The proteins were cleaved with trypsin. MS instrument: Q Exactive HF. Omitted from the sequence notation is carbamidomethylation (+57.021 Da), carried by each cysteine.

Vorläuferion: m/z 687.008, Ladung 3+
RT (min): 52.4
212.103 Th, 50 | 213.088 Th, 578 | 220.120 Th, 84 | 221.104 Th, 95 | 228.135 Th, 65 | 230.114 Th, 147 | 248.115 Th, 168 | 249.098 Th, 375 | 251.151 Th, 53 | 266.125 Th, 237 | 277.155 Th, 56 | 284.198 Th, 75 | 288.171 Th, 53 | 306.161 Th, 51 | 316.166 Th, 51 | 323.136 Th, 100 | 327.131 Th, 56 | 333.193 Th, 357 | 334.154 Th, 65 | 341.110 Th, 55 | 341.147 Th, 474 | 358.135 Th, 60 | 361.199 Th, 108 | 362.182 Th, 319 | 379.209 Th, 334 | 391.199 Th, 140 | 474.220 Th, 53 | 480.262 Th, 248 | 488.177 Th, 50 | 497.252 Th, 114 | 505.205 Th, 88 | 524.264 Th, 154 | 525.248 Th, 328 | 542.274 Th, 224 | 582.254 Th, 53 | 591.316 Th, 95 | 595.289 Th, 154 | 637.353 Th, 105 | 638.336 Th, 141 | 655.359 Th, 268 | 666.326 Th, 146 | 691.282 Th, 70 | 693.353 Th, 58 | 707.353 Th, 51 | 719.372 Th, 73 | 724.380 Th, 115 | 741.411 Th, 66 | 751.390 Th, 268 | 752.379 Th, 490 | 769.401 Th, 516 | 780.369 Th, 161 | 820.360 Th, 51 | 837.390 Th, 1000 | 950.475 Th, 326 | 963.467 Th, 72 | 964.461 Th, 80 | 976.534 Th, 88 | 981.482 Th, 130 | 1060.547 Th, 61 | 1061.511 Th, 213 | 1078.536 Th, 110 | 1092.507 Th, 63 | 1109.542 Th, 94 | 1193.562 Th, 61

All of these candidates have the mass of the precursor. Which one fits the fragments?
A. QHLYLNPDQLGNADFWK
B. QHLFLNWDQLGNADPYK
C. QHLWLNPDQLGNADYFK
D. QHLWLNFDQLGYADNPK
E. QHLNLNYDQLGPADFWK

Answer: A

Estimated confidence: very strong
Assignments: 212.103 is internal-NP, 213.088 is internal-PD, 228.135 is internal-LN, 248.115 is b2-18, 249.098 is b2-17, 251.151 is internal-HL, 266.125 is b2, 277.155 is internal-LY, 306.161 is internal-FW-28, 316.166 is y2-17, 327.131 is internal-NPD, 333.193 is y2, 334.154 is internal-FW, 341.147 is internal-PDQ, 358.135 is internal-GNAD, 361.199 is b3-18, 362.182 is b3-17, 379.209 is b3, 391.199 is internal-YLN, 480.262 is y3, 524.264 is b4-18, 525.248 is b4-17, 542.274 is b4, 595.289 is y4, 637.353 is b5-18, 638.336 is b5-17, 655.359 is b5, 666.326 is y5, 741.411 is a6, 751.390 is b6-18, 752.379 is b6-17, 769.401 is b6, 780.369 is y6, 820.360 is y7-17, 837.390 is y7, 950.475 is y8, 963.467 is b8-18, 964.461 is b8-17, 981.482 is b8, 1061.511 is y9-17, 1078.536 is y9, 1092.507 is b9-17, 1109.542 is b9, 1193.562 is y10